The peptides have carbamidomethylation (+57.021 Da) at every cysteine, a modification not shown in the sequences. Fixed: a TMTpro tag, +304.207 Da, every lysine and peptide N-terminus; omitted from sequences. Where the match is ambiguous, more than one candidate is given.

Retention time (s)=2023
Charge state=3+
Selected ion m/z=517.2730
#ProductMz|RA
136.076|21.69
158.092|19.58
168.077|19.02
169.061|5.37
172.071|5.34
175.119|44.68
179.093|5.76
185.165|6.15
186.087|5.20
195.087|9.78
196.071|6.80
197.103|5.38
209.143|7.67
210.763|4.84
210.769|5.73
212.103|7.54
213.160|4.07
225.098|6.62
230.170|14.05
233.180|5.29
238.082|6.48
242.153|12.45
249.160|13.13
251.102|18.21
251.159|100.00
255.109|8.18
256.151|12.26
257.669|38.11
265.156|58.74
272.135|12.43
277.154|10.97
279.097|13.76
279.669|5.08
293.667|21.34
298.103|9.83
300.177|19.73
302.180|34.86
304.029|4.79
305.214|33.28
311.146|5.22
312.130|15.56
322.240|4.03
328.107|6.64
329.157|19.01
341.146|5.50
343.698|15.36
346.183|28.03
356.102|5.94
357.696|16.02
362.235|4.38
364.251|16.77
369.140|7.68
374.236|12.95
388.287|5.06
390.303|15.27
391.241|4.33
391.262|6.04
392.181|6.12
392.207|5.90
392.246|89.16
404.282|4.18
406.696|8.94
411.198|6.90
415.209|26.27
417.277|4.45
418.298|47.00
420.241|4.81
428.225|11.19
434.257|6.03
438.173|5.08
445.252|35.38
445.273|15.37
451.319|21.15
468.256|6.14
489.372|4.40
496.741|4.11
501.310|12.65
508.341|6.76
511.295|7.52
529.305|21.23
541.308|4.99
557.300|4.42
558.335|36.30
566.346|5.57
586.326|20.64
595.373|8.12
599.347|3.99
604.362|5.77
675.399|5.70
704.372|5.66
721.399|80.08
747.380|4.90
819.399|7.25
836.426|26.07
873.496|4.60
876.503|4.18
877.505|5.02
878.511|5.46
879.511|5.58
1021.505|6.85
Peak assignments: 175.119 [y(1)] | 346.183 [y(3)] | 445.252 [y(4)] | 558.335 [y(5)] | 279.669 [y(5)(2+)] | 721.399 [y(6)] | 836.426 [y(7)] | 1021.505 [y(9)] | 392.246 [b(1)] | 529.305 [b(2)] | 265.156 [b(2)(2+)] | 586.326 [b(3)] | 293.667 [b(3)(2+)] | 357.696 [b(4)(2+)] | 415.209 [b(5)(2+)] | 496.741 [b(6)(2+)] | 158.092 [y(1)-17] | 272.135 [y(2)-17] | 329.157 [y(3)-17] | 428.225 [y(4)-17] | 541.308 [y(5)-17] | 704.372 [y(6)-17] | 819.399 [y(7)-17] | 511.295 [b(2)-18] | 256.151 [b(2)-18(2+)] | 406.696 [b(5)-17(2+)] | 364.251 [a(1)] | 501.310 [a(2)] | 172.071 [GN internal] | 185.165 [LV-28 internal] | 186.087 [GQ internal] | 195.087 [HG internal] | 213.160 [LV internal] | 249.160 [YL-28 internal] | 251.102 [DY-28 internal] | 277.154 [YL internal] | 279.097 [DY internal] | 392.181 [DYL internal] | 438.173 [HGQD internal] | 136.076 [imm(Y)] | 305.214 [tag ion]
Proposed sequence: SHGQDYLVGNR
Assignment confidence: very strong
Monoisotopic mass: 1548.7969 Da; Error: +0.1 ppm; Matched intensity: 56%; Backbone bonds with an ion: 9 of 10; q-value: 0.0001; Residues the ladder does not order: G9-N10

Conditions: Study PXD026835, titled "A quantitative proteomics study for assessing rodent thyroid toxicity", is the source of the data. The biological material was derived from Rattus norvegicus. Experimental condition: strain: Wistar (RjHan:WI), male; material: liver; fraction: 2. Digest: trypsin. Setup: Q Exactive HF, HCD.